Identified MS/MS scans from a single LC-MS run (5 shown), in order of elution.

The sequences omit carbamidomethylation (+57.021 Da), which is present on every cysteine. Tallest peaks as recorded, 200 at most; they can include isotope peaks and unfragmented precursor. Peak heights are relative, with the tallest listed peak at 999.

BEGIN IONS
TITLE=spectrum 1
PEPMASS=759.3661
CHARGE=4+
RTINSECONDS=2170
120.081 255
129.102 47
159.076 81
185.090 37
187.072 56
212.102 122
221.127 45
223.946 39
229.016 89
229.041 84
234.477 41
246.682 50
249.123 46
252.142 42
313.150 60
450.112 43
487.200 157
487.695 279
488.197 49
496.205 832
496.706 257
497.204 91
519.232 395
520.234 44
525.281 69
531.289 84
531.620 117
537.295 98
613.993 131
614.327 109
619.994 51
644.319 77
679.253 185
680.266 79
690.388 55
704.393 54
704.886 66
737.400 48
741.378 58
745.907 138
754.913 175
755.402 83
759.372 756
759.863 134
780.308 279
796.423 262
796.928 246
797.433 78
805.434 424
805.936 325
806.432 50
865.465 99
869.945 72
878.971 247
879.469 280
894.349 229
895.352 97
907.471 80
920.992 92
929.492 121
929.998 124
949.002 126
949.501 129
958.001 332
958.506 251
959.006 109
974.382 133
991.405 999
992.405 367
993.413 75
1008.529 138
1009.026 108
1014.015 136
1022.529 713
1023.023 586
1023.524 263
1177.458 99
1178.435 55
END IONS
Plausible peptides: {"KASGPPKGPSRASSVTTFTGEPNTCPRCS": "strong"}
Modifications: only the fixed ones | Explained intensity: 79% | Organism: Homo sapiens | Residues the ladder does not order: K1-P5, P6-V15, P26-S29
Ion assignments: 120.081 [immonium F] | 159.076 [int AS] | 185.090 [int PS] | 187.072 [int GE] | 212.102 [int PN] | 221.127 [b5 2+] | 249.123 [int TF] | 313.150 [int PNT] | 487.200 [y8-H2O 2+] | 487.695 [y8-NH3 2+] | 488.197 [y8-NH3 2+ isotope] | 496.205 [y8 2+] | 496.706 [y8 2+ isotope] | 497.204 [y8 2+ 2nd isotope] | 519.232 [y4] | 520.234 [y4 isotope] | 537.295 [b17 3+] | 619.994 [b19 3+] | 679.253 [y5] | 704.393 [b15 2+] | 745.907 [b16-H2O 2+] | 754.913 [b16 2+] | 780.308 [y6] | 796.423 [b17-H2O 2+] | 796.928 [b17-H2O 2+ isotope] | 797.433 [b17-H2O 2+ 2nd isotope] | 805.434 [b17 2+] | 805.936 [b17 2+ isotope] | 806.432 [b17 2+ 2nd isotope] | 878.971 [b18 2+] | 879.469 [b18 2+ isotope] | 894.349 [y7] | 895.352 [y7 isotope] | 920.992 [b19-NH3 2+] | 929.492 [b19 2+] | 929.998 [b19 2+ isotope] | 949.002 [b20-H2O 2+] | 949.501 [b20-H2O 2+ isotope] | 958.001 [b20 2+] | 958.506 [b20 2+ isotope] | 959.006 [b20 2+ 2nd isotope] | 974.382 [y8-NH3] | 991.405 [y8] | 992.405 [y8 isotope] | 993.413 [y8 2nd isotope] | 1014.015 [b21-NH3 2+] | 1022.529 [b21 2+] | 1023.023 [b21 2+ isotope] | 1023.524 [b21 2+ 2nd isotope] | 1177.458 [y10]

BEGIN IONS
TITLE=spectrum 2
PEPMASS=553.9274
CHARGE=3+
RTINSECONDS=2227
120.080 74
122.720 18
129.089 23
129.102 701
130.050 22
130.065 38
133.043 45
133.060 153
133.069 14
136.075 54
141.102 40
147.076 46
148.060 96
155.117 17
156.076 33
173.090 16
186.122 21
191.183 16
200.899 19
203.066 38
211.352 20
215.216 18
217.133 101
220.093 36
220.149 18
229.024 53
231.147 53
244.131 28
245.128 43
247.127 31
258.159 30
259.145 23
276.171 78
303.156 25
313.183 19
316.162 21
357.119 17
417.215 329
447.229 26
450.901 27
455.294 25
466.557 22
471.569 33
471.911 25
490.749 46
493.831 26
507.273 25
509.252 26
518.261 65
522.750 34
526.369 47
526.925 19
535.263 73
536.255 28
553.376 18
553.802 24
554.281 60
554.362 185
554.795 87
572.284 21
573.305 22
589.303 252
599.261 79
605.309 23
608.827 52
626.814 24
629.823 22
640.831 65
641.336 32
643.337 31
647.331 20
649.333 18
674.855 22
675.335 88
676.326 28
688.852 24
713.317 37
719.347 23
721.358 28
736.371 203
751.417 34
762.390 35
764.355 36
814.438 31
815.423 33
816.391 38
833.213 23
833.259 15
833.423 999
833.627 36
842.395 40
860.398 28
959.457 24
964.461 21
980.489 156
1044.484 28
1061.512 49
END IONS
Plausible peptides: {"KM(+15.99)DAHPPRLFACSN": "strong"}
Modifications: oxidation on M2 | Explained intensity: 13% | Residues the ladder does not order: K1-H5, P7-F10
Ion assignments: 120.080 [immonium F] | 133.043 [immonium C(cam)] | 133.060 [y1] | 203.066 [y2-NH3] | 220.093 [y2] | 522.750 [y9-NH3 2+] | 535.263 [b5-CH4SO] | 599.261 [b5] | 605.309 [b10 2+] | 640.831 [b11 2+] | 641.336 [b11 2+ isotope] | 764.355 [b13 2+] | 964.461 [y8] | 1044.484 [y9-NH3] | 1061.512 [y9]
Probably co-isolated: KFPFAANSRA/2 at m/z 554.80, with 276.171 [b2] | 447.229 [y4] | 518.261 [y5] | 589.303 [y6] | 736.371 [y7] | 833.423 [y8] | 980.489 [y9]

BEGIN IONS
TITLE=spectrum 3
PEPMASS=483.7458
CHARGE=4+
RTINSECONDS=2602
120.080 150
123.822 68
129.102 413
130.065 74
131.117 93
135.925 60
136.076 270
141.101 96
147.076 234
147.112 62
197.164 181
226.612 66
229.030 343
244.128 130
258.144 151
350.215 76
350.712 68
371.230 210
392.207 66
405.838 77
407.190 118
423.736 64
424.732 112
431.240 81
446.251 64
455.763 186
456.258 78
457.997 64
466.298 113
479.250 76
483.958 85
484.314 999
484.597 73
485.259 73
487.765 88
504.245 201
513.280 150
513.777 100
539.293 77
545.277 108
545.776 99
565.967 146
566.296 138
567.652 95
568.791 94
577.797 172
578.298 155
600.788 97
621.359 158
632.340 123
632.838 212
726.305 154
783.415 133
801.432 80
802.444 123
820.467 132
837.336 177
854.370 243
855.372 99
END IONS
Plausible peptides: {"KYDPPLEDGAM(+15.99)PSARLR": "strong"}
Modifications: oxidation on M11 | Explained intensity: 19% | Organism: Homo sapiens | Residues the ladder does not order: K1-D3, P5-E7, G9-A10, P12-R17
Ion assignments: 136.076 [immonium Y] | 350.215 [y6 2+] | 407.190 [b3] | 423.736 [y7 2+] | 455.763 [y9-CH4SO 2+] | 479.250 [p-H2O 4+] | 487.765 [y9 2+] | 504.245 [b4] | 513.280 [y10-CH4SO 2+] | 513.777 [y10-CH4SO 2+ isotope] | 545.277 [y10 2+] | 545.776 [y10 2+ isotope] | 600.788 [y11-H2O 2+]

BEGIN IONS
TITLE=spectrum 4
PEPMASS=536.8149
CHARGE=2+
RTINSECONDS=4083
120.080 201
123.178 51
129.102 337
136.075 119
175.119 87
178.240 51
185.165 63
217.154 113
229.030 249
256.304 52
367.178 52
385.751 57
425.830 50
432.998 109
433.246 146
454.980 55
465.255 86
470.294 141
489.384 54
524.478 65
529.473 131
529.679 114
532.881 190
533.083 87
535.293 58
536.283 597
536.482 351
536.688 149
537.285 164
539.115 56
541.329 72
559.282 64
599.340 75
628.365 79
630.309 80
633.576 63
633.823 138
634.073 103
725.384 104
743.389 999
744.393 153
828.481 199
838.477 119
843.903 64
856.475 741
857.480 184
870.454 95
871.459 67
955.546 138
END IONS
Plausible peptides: {"KEVLASDLVV": "very strong"}
Modifications: none | Explained intensity: 40% | Organism: Homo sapiens | Residues the ladder does not order: K1-L4
Ion assignments: 217.154 [y2] | 470.294 [b4] | 541.329 [b5] | 628.365 [b6] | 725.384 [b7-H2O] | 743.389 [b7] | 744.393 [b7 isotope] | 828.481 [a8] | 838.477 [b8-H2O] | 856.475 [b8] | 857.480 [b8 isotope] | 955.546 [b9]

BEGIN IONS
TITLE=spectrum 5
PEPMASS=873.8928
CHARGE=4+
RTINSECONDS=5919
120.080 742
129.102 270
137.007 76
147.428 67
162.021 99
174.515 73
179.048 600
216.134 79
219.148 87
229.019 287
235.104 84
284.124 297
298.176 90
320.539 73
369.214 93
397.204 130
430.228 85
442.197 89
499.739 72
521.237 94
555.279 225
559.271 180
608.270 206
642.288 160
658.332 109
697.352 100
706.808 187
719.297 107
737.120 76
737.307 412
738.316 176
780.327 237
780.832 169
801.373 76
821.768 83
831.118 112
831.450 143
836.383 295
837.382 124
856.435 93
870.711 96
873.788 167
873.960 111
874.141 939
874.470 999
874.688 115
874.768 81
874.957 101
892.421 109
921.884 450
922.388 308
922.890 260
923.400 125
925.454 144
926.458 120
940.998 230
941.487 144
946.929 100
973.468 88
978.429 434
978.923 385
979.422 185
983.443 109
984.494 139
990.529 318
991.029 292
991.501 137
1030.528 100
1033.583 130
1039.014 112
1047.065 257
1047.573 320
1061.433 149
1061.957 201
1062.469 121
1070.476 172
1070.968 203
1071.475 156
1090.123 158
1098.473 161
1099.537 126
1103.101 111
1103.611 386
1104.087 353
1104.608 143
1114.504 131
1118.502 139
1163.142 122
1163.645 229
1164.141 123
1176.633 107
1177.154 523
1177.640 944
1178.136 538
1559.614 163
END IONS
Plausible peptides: {"KSHCIAEVENDEM(+15.99)PADLPSLAADFVESKDVC": "very strong"}
Modifications: oxidation on M13 | Explained intensity: 39% | Organism: Homo sapiens | Residues the ladder does not order: K1-S2, H3-A6, E7-V8, E9-D11, P14-D16, P18-S19, L20-A22, K28-V30
Ion assignments: 120.080 [immonium F] | 179.048 [y1] | 216.134 [b2] | 284.124 [int PAD] | 298.176 [int LPS] | 369.214 [int PSLA] | 430.228 [int SKDV] | 521.237 [y4] | 555.279 [int PSLAAD] | 608.270 [y5] | 642.288 [b11 2+] | 697.352 [b6] | 706.808 [b12 2+] | 719.297 [y6-H2O] | 737.307 [y6] | 738.316 [y6 isotope] | 780.327 [b13 2+] | 780.832 [b13 2+ isotope] | 836.383 [y7] | 837.382 [y7 isotope] | 921.884 [b16 2+] | 922.388 [b16 2+ isotope] | 922.890 [b16 2+ 2nd isotope] | 923.400 [b16 2+ 3rd isotope] | 925.454 [b8] | 926.458 [b8 isotope] | 978.429 [b17 2+] | 978.923 [b17 2+ isotope] | 979.422 [b17 2+ 2nd isotope] | 983.443 [y8] | 1061.957 [b19-NH3 2+] | 1070.476 [b19 2+] | 1098.473 [y9] | 1118.502 [b20-NH3 2+]

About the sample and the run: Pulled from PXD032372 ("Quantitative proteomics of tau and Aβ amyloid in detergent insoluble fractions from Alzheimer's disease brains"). Organism: Homo sapiens. The sample: material: frontal cortex; clinical group: Alzheimer's disease. The protease here was Lys-N. MS instrument: Orbitrap Eclipse | fragmentation: HCD.